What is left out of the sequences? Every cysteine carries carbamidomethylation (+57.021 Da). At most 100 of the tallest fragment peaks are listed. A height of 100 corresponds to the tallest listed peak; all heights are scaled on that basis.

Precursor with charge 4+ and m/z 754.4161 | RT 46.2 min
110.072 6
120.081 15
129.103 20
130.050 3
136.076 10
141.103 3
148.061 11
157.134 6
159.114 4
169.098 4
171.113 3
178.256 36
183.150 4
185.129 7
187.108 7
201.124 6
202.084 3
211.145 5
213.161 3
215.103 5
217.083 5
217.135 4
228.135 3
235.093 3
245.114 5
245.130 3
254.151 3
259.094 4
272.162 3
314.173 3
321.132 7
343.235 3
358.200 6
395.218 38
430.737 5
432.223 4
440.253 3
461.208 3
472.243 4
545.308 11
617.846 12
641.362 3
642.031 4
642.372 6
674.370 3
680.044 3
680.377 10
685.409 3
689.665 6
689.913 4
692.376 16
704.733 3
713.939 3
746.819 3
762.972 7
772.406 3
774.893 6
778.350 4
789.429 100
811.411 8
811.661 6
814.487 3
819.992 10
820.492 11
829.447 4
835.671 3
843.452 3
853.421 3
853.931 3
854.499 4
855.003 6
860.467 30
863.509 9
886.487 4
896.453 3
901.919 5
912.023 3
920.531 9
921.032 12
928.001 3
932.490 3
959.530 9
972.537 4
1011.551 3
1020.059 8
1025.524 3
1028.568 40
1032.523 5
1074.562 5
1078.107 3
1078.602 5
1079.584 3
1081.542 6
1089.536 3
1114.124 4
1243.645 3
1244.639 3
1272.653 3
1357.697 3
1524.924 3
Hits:
- LASVSLKNPVRIFVNSNTDVAPFLRQE (confidence 0.99)
PTMs: none
Chemical formula: C135H220N38O40
Theoretical neutral mass: 3013.6349 Da
Intensity explained: 63%
Protein match: Probable ATP-dependent RNA helicase DDX27 (DDX27, Q96GQ7)
Protein positions: 381-407
Precursor neutral mass: 3013.635 Da
Termini: one end was not made by the enzyme
Labelled peaks: [(120.081, "immonium F"), (130.050, "y1-H2O+"), (141.103, "int AP-CO"), (148.061, "y1+"), (157.134, "a2+"), (159.114, "int SV-CO"), (169.098, "int AP"), (171.113, "int VA"), (185.129, "b2+"), (187.108, "int SV"), (201.124, "int SL"), (202.084, "int NS"), (215.103, "int DV"), (217.083, "int TD"), (217.135, "int PF-CO"), (245.130, "int PF"), (254.151, "b3-H2O+"), (259.094, "y2-NH3+"), (272.162, "b3+"), (395.218, "y6++"), (430.737, "y7++"), (432.223, "y3+"), (440.253, "b5-H2O+"), (545.308, "y4+"), (642.372, "int PFLRQ"), (674.370, "y5-H2O+"), (692.376, "y5+"), (762.972, "b14++"), (772.406, "y6-NH3+"), (789.429, "y6+"), (819.992, "b15++"), (820.492, "b15++ isotope"), (854.499, "b16-H2O++"), (855.003, "b16-NH3++"), (860.467, "y7+"), (863.509, "b16++"), (912.023, "b17-NH3++"), (920.531, "b17++"), (921.032, "b17++ isotope"), (959.530, "y8+"), (1020.059, "b19-NH3++"), (1028.568, "b19++"), (1074.562, "y9+"), (1078.107, "b20++"), (1078.602, "b20++ isotope"), (1524.924, "b14+")]

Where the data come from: The sample was sourced from Homo sapiens. Experimental condition: material: cell lysate affinity pull-down; extract: anti-HA pull-down. The peptides come from proteins digested with Glu-C. How were the spectra acquired? On Orbitrap Fusion Lumos, using HCD.